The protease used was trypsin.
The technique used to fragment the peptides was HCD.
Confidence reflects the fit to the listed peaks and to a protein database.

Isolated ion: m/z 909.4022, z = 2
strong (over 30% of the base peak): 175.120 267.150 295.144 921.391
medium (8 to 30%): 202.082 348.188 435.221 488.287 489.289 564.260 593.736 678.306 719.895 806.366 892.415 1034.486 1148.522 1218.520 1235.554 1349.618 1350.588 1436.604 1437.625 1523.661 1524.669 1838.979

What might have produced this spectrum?
FFSSNSNIDQNESSNK (0.99)

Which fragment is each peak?
m/z 202.082: int SN
m/z 267.150: a2
m/z 295.144: b2
m/z 348.188: y3
m/z 435.221: y4
m/z 564.260: y5
m/z 678.306: y6
m/z 806.366: y7
m/z 921.391: y8
m/z 1034.486: y9
m/z 1148.522: y10
m/z 1218.520: y11-17
m/z 1235.554: y11
m/z 1523.661: y14
m/z 1524.669: y14 iso1

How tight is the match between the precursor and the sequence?
Theory gives m/z 909.4005; the error is then +1.9 ppm.

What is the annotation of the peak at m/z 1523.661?
m/z 1523.661 represents y14, namely the last 14 residues (SSNSNIDQNESSNK), charge 1+.